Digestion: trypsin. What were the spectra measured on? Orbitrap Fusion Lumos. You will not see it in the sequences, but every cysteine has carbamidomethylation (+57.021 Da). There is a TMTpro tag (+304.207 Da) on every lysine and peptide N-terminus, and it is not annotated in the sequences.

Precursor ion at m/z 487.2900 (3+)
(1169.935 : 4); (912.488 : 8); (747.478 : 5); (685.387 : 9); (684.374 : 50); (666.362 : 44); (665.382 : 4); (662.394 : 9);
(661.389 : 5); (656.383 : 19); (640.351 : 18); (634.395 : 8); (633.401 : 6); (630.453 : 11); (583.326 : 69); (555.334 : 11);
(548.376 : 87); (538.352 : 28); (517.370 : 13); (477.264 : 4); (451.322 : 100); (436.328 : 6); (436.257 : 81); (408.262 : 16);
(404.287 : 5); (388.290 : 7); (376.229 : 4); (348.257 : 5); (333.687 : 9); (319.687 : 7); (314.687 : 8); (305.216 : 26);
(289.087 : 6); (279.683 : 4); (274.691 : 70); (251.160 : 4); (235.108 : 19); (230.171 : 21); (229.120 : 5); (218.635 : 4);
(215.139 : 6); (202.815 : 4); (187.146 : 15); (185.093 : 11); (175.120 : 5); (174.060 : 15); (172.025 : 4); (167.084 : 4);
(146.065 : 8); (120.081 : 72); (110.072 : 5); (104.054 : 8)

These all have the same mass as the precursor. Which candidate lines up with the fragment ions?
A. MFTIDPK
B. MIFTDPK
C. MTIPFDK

Candidate A. How many b and y ions match? 7 for A, 5 for B and 2 for C.

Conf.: very high
Peak annotations: 451.322 [y1+], 548.376 [y2+], 274.691 [y2++], 436.257 [b1+], 583.326 [b2+], 684.374 [b3+], 912.488 [b5+], 666.362 [b3-H2O+], 408.262 [a1+], 555.334 [a2+], 656.383 [a3+], 187.146 [internal TI-CO], 215.139 [internal TI], 229.120 [internal ID], 104.054 [immonium M], 120.081 [immonium F], 305.216 [tag ion]